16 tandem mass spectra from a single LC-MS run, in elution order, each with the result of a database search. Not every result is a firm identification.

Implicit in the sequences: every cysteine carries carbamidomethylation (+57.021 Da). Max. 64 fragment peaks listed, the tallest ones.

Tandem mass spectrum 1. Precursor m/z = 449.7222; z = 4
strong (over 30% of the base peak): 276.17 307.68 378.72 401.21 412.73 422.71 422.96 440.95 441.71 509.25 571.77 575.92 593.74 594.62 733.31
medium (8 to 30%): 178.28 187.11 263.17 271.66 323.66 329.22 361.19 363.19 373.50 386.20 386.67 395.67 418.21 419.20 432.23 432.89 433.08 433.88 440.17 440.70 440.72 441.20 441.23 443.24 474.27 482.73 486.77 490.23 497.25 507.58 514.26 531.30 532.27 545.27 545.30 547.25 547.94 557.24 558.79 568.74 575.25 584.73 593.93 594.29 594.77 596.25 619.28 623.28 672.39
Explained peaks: 545.27 = y5, 509.25 = y11 2+, 433.88 = y15 3+, 547.94 = y18 3+ +ARD, 497.25 = b5, 482.73 = b12 2+, 532.27 = b13 2+ +V
Best candidate: GPARDPGGAGGAVTSSSHSK
ID confidence: 90%
Bond coverage: 6 of 19; Protein match: Protein FAM83H (Fam83h, Q148V8)

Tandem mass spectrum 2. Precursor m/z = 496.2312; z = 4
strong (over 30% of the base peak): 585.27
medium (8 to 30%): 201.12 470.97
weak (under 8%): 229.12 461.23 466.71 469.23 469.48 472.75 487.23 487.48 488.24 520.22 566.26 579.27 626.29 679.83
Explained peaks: 488.24 = y12 3+, 566.26 = y14 3+ +SM(+15.99), 585.27 = y15 3+ +G, 229.12 = b2 +DL, 679.83 = y11-NH3 2+, 201.12 = a2
Best candidate: DLGSM(+15.99)SHLTGYETDRQR
ID confidence: 60%

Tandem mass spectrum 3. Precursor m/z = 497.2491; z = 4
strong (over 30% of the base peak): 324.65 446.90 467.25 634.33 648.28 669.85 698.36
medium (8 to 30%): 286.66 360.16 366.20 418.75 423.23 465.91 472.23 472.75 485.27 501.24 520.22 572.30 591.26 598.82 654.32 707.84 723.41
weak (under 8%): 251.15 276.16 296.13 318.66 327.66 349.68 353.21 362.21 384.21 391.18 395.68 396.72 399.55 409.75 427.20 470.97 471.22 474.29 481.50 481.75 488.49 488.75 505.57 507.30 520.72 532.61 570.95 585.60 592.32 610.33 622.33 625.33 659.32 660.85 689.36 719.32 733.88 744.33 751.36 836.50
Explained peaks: 276.16 = y2 +EK, 391.18 = y3 +D, 520.22 = y4 +E, 591.26 = y5 +A, 296.13 = y5 2+, 648.28 = y6 +G, 324.65 = y6 2+, 719.32 = y7 +A, 360.16 = y7 2+, 395.68 = y8 2+ +A, 659.32 = y12 2+, 707.84 = y13 2+ +P, 472.23 = y13 3+, 751.36 = y14 2+ +S, 501.24 = y14 3+, 485.27 = b5, 572.30 = b6 +S, 286.66 = b6 2+, 598.82 = b11 2+, 399.55 = b11 3+, 634.33 = b12 2+ +A, 423.23 = b12 3+, 669.85 = b13 2+ +A, 446.90 = b13 3+, 698.36 = b14 2+ +G, 465.91 = b14 3+, 733.88 = b15 2+ +A, 532.61 = b16 3+ +E, 570.95 = b17 3+ +D, 625.33 = b12-H2O 2+, 660.85 = b13-H2O 2+, 689.36 = b14-H2O 2+
Best candidate: KGEGISPLREEAAGAEDEK
ID confidence: 99%
Bond coverage: 10 of 18; Protein match: Calmodulin-regulated spectrin-associated protein 2 (Camsap2, Q8C1B1)

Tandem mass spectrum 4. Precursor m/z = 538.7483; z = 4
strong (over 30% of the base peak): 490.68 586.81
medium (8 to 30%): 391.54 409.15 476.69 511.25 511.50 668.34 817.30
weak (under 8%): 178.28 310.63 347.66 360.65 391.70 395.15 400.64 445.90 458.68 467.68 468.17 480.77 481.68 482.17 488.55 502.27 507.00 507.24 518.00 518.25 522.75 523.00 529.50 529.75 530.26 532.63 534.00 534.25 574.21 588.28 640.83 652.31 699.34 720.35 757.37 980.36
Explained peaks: 480.77 = y8 2+, 586.81 = y10 2+ +PD, 391.54 = y10 3+, 668.34 = y11 2+ +Y, 445.90 = y11 3+, 574.21 = b5, 817.30 = b7 +NE, 409.15 = b7 2+, 980.36 = b8 +Y, 490.68 = b8 2+, 400.64 = b7-NH3 2+, 481.68 = b8-H2O 2+, 482.17 = b8-NH3 2+, 522.75 = prec-CH4SO 4+, 523.00 = prec-CH4SO 4+ M+1
Best candidate: M(+15.99)AHAM(+15.99)NEYPDSCAVLVRR
ID confidence: 60%

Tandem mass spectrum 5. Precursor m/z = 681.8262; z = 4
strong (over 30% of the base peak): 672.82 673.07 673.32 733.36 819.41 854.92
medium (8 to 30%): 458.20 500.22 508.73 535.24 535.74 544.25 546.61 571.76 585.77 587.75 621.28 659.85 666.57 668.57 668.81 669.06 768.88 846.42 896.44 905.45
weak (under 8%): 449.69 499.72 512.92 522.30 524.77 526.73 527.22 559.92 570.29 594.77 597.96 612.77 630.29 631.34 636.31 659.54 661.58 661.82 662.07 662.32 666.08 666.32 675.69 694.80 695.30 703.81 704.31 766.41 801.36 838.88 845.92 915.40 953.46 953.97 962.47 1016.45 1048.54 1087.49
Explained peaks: 522.30 = y4, 1048.54 = y10, 524.77 = y10 2+, 631.34 = y12 2+ +GR, 659.85 = y13 2+ +G, 733.36 = y14 2+ +M(+15.99), 768.88 = y15 2+ +A, 512.92 = y15 3+, 819.41 = y16 2+ +T, 546.61 = y16 3+, 854.92 = y17 2+ +A, 570.29 = y17 3+, 905.45 = y18 2+ +T, 962.47 = y19 2+ +N, 801.36 = b7, 915.40 = b8 +N, 458.20 = b8 2+, 1016.45 = b9 +T, 508.73 = b9 2+, 1087.49 = b10 +A, 544.25 = b10 2+, 594.77 = b11 2+ +T, 630.29 = b12 2+ +A, 703.81 = b13 2+ +M(+15.99), 838.88 = b16 2+ +GGR, 845.92 = y17-H2O 2+, 896.44 = y18-H2O 2+, 953.46 = y19-H2O 2+, 953.97 = y19-NH3 2+, 449.69 = b8-NH3 2+, 499.72 = b9-H2O 2+, 500.22 = b9-NH3 2+, 535.24 = b10-H2O 2+, 535.74 = b10-NH3 2+, 585.77 = b11-H2O 2+, 621.28 = b12-H2O 2+, 694.80 = b13-H2O 2+, 695.30 = b13-NH3 2+, 704.31 = b13 2+ M+1, 846.42 = y17-H2O 2+ M+1
Best candidate: TRNSNNNNTATAM(+15.99)GGRPGSGDLAYLR
ID confidence: 90%
Bond coverage: 10 of 25; Protein match: Inner nuclear membrane protein Man1 (Lemd3, Q9WU40)

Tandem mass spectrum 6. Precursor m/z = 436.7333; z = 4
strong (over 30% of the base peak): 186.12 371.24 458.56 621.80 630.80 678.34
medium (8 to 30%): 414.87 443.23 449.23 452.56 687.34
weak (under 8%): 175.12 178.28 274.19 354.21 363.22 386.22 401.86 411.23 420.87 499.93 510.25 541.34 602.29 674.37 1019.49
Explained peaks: 175.12 = y1 +R, 274.19 = y2 +V, 371.24 = y3 +P, 186.12 = y3 2+, 541.34 = y5 +GI, 363.22 = y7 2+ +PS, 1019.49 = b9, 510.25 = b9 2+, 602.29 = b11 2+ +PS, 401.86 = b11 3+, 630.80 = b12 2+ +G, 420.87 = b12 3+, 687.34 = b13 2+ +I, 458.56 = b13 3+, 354.21 = y3-NH3, 621.80 = b12-H2O 2+, 678.34 = b13-H2O 2+
Best candidate: VEHEDRGPVPSGIPVR
ID confidence: 90%
Bond coverage: 6 of 15; Protein match: Neuronal tyrosine-phosphorylated phosphoinositide-3-kinase adapter 1 (Nyap1, Q6PFX7)

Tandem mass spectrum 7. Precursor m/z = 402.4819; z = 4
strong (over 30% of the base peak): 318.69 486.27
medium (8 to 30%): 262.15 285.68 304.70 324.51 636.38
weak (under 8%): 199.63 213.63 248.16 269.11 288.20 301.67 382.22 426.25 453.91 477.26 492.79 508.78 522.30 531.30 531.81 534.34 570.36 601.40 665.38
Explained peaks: 486.27 = y10 2+, 324.51 = y10 3+, 426.25 = b4, 213.63 = b4 2+, 262.15 = b5 2+ +P, 636.38 = b6 +I, 318.69 = b6 2+, 477.26 = y10-H2O 2+
Best candidate: RATPPIPSKPPGGFGK
ID confidence: 60%

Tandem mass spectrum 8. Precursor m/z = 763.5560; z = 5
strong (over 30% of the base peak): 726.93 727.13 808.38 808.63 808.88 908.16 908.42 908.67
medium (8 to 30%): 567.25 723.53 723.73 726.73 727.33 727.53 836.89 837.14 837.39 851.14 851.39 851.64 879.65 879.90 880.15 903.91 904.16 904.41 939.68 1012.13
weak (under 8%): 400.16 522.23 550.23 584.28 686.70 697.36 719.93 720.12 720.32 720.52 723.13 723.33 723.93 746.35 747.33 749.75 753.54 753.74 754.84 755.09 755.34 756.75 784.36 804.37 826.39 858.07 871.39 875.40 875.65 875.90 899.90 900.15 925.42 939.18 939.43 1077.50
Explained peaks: 747.33 = y7, 826.39 = y16 2+, 858.07 = y24 3+, 925.42 = y26 3+ +SD, 1012.13 = y28 3+ +PY, 1077.50 = y30 3+ +PV, 726.73 = y34 5+, 584.28 = b6, 567.25 = b6-NH3, 726.93 = y34 5+ M+1, 727.13 = y34 5+ M+2, 727.33 = y34 5+ M+3
Best candidate: AINNGNPVPYSDHGLDRNNNPQSELAAAHGDSESPR
ID confidence: 60%

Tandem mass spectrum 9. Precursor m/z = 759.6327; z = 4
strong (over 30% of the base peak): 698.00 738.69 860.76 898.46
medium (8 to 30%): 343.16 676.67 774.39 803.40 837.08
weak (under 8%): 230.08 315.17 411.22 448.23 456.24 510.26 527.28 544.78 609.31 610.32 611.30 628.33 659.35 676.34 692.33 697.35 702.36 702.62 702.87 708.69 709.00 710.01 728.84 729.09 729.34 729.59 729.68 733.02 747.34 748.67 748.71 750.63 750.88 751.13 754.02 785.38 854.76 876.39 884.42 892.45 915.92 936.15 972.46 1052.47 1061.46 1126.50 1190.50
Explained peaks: 774.39 = y21 3+, 803.40 = y22 3+ +S, 837.08 = y23 3+ +T, 860.76 = y24 3+ +A, 898.46 = y25 3+ +I, 936.15 = y26 3+ +I, 702.36 = y26 4+, 230.08 = b2 +DN, 343.16 = b3 +I, 456.24 = b4 +I, 527.28 = b5 +A, 628.33 = b6 +T, 510.26 = b5-NH3, 610.32 = b6-H2O, 611.30 = b6-NH3, 697.35 = b7-H2O, 315.17 = a3, 702.62 = y26 4+ M+1, 702.87 = y26 4+ M+2
Best candidate: DNIIATSPVDSNHQQATLLSHTSSSQRK
ID confidence: 60%

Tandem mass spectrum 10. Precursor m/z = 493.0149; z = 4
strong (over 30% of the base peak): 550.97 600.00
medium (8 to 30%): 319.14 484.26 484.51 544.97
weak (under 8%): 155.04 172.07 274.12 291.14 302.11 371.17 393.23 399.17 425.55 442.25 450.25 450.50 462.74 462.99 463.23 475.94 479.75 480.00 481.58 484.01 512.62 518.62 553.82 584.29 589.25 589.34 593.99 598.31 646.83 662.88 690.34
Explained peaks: 553.82 = y9 2+, 589.34 = y10 2+ +A, 393.23 = y10 3+, 662.88 = y11 2+ +F, 442.25 = y11 3+, 475.94 = y12 3+ +T, 518.62 = y13 3+ +Q, 550.97 = y14 3+ +P, 600.00 = y15 3+ +F, 450.25 = y15 4+, 172.07 = b2 +GN, 319.14 = b3 +F, 155.04 = b2-NH3, 302.11 = b3-NH3, 399.17 = b4-NH3, 291.14 = a3, 450.50 = y15 4+ M+1
Best candidate: GNFPQTFATQRPLHINK
ID confidence: 90%
Bond coverage: 7 of 16; Protein match: Voltage-dependent L-type calcium channel subunit alpha-1C (Cacna1c, Q01815)

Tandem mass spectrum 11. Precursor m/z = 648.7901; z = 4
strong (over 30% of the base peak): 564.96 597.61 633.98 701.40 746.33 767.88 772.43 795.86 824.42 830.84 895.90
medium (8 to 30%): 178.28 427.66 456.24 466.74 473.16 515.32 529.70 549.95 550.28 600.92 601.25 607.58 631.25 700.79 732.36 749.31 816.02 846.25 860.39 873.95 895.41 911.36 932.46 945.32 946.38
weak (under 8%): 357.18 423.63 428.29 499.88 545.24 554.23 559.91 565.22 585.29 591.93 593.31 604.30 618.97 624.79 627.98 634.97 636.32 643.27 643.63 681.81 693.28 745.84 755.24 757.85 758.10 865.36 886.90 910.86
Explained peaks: 428.29 = y4, 515.32 = y5 +S, 701.40 = y6 +W, 772.43 = y7 +A, 932.46 = y8 +C, 466.74 = y8 2+, 732.36 = y12 2+, 767.88 = y13 2+ +A, 824.42 = y14 2+ +L, 549.95 = y14 3+, 873.95 = y15 2+ +V, 636.32 = y16 3+ +C, 846.25 = b7, 423.63 = b7 2+, 945.32 = b8 +V, 473.16 = b8 2+, 529.70 = b9 2+ +L, 565.22 = b10 2+ +A, 643.27 = b11 2+ +R, 700.79 = b12 2+ +D, 749.31 = b13 2+ +P, 499.88 = b13 3+, 830.84 = b14 2+ +Y, 554.23 = b14 3+, 910.86 = b15 2+ +C, 607.58 = b15 3+, 946.38 = b16 2+ +A, 631.25 = b16 3+, 693.28 = b17 3+ +W, 816.02 = b21 3+, 550.28 = y14 3+ M+1, 911.36 = b15 2+ M+1
Best candidate: HGSCEDCVLARDPYCAWSPAIK
ID confidence: 99%
Bond coverage: 14 of 21; Protein match: Semaphorin-4D (Sema4d, O09126)

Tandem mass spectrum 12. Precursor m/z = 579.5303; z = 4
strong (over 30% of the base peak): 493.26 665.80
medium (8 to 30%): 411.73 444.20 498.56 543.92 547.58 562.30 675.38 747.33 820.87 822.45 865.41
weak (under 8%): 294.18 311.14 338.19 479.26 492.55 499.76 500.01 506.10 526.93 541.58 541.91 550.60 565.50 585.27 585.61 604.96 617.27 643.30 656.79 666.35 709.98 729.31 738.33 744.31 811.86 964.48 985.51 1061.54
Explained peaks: 617.27 = y11 2+, 665.80 = y12 2+ +P, 444.20 = y12 3+, 747.33 = y13 2+ +Y, 498.56 = y13 3+, 820.87 = y14 2+ +F, 547.58 = y14 3+, 585.27 = y15 3+ +L, 562.30 = b4, 675.38 = b5 +L, 338.19 = b5 2+, 822.45 = b6 +F, 411.73 = b6 2+, 985.51 = b7 +Y, 493.26 = b7 2+, 656.79 = y12-H2O 2+, 738.33 = y13-H2O 2+, 811.86 = y14-H2O 2+, 311.14 = internal FY, 585.61 = y15 3+ M+1
Best candidate: RYELLFYPTDGSVEM(+15.99)HDVK
ID confidence: 90%
Bond coverage: 5 of 18; Protein match: Nucleoside diphosphate kinase homolog 7 (Nme7, Q9QXL8)

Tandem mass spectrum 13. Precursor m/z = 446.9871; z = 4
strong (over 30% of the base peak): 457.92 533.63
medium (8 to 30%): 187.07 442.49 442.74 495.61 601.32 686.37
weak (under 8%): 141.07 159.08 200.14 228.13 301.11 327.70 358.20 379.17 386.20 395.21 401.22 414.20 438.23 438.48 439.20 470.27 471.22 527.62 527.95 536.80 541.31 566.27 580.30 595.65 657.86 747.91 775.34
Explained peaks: 470.27 = y4, 541.31 = y5 +A, 327.70 = y6 2+ +I, 536.80 = y9 2+ +FRD, 358.20 = y9 3+, 601.32 = y10 2+ +E, 401.22 = y10 3+, 657.86 = y11 2+ +L, 686.37 = y12 2+ +G, 457.92 = y12 3+, 495.61 = y13 3+ +L, 533.63 = y14 3+ +N, 187.07 = b2 +GE, 301.11 = b3 +N, 414.20 = b4 +L, 471.22 = b5 +G, 566.27 = b10 2+, 159.08 = a2, 386.20 = a4, 442.49 = prec-H2O 4+, 442.74 = prec-NH3 4+, 595.65 = prec 3+, 200.14 = internal NL-CO, 228.13 = internal NL
Best candidate: GENLGLEFRDIASHVK
ID confidence: 99%
Bond coverage: 9 of 15; Protein match: Plexin-A4 (Plxna4, Q80UG2)

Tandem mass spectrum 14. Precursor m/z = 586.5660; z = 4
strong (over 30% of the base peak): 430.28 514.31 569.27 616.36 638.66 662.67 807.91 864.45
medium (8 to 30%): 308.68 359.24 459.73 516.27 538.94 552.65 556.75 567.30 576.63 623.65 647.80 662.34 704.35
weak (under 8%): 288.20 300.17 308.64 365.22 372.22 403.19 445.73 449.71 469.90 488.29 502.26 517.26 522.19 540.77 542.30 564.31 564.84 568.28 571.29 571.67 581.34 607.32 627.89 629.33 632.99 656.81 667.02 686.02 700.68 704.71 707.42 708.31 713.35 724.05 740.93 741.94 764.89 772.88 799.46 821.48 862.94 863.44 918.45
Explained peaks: 288.20 = y2 +LR, 359.24 = y3 +A, 430.28 = y4 +A, 616.36 = y5 +W, 308.68 = y5 2+, 365.22 = y6 2+ +I, 807.91 = b15 2+, 538.94 = b15 3+, 864.45 = b16 2+ +I, 576.63 = b16 3+, 638.66 = b17 3+ +W, 662.34 = b18 3+ +A, 686.02 = b19 3+ +A, 300.17 = y5-NH3 2+, 542.30 = y10-NH3 2+, 662.67 = b18 3+ M+1
Best candidate: SRNQQQVPHPAISGNIWAALR
ID confidence: 90%
Bond coverage: 5 of 20; Protein match: PEX5-related protein (Pex5l, Q8C437)

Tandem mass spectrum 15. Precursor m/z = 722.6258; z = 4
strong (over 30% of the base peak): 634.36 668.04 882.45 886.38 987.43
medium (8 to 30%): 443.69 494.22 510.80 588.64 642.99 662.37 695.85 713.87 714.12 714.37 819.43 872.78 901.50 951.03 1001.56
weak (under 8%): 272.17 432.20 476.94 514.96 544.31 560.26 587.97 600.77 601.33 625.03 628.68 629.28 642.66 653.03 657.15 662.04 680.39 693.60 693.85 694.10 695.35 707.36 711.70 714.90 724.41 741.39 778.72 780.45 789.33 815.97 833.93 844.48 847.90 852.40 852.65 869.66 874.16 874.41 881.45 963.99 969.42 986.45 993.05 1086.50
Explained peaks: 272.17 = y2 +PR, 432.20 = y3 +C, 560.26 = y4 +Q, 789.33 = y6 +ND, 886.38 = y7 +P, 443.69 = y7 2+, 987.43 = y8 +T, 494.22 = y8 2+, 1086.50 = y9 +V, 600.77 = y10 2+ +N, 629.28 = y11 2+ +G, 510.80 = b9 2+, 680.39 = b12 2+ +PEL, 780.45 = b14 2+ +SL, 815.97 = b15 2+ +A, 544.31 = b15 3+, 844.48 = b16 2+ +G, 901.50 = b17 2+ +N, 601.33 = b17 3+, 951.03 = b18 2+ +V, 634.36 = b18 3+, 1001.56 = b19 2+ +T, 668.04 = b19 3+, 819.43 = b23 3+, 872.78 = b24 3+ +C, 969.42 = y8-H2O, 714.90 = b13-H2O 2+, 993.05 = b19-NH3 2+
Best candidate: RRPGEPTLIPELSLAGNVTPNDQCPR
ID confidence: 90%
Bond coverage: 12 of 25; Protein match: Coiled-coil and C2 domain-containing protein 2A (Cc2d2a, Q8CFW7)

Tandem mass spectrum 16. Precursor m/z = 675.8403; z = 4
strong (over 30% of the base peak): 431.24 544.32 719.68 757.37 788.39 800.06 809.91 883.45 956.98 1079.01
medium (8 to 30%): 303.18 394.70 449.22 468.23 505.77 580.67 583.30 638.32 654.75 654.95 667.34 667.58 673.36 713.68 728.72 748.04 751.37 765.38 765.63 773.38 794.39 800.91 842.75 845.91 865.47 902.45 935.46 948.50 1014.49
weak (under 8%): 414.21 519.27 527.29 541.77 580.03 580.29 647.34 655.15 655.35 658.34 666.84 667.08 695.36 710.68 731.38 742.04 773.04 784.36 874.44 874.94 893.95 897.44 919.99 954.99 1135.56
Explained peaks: 303.18 = y2 +QR, 431.24 = y3 +Q, 544.32 = y4 +I, 673.36 = y5 +E, 788.39 = y6 +D, 394.70 = y6 2+, 935.46 = y7 +F, 468.23 = y7 2+, 541.77 = y8 2+ +F, 845.91 = y14 2+, 902.45 = y15 2+ +I, 784.36 = b7, 897.44 = b8 +L, 449.22 = b8 2+, 505.77 = b9 2+ +I, 695.36 = b12 2+ +LEH, 809.91 = b15 2+ +AGT, 883.45 = b16 2+ +F, 956.98 = b17 2+ +F, 638.32 = b17 3+, 1014.49 = b18 2+ +D, 1079.01 = b19 2+ +E, 719.68 = b19 3+, 1135.56 = b20 2+ +I, 757.37 = b20 3+, 800.06 = b21 3+ +Q, 842.75 = b22 3+ +Q, 414.21 = y3-NH3, 527.29 = y4-NH3, 655.35 = y5-H2O, 893.95 = y15-NH3 2+, 800.91 = b15-H2O 2+, 874.44 = b16-H2O 2+, 874.94 = b16-NH3 2+
Best candidate: NKPDSNQLILEHAGTFFDEIQQR
ID confidence: 99%
Bond coverage: 12 of 22; Protein match: Kalirin (Kalrn, A2CG49)

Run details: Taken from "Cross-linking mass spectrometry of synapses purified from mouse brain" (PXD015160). Material from Mus musculus was analysed. Experimental condition: material: hippocampal synaptosomes; treatment: DSSO cross-linking. Protease: trypsin. The measurements used LTQ Orbitrap as the mass spectrometer and CID for fragmentation.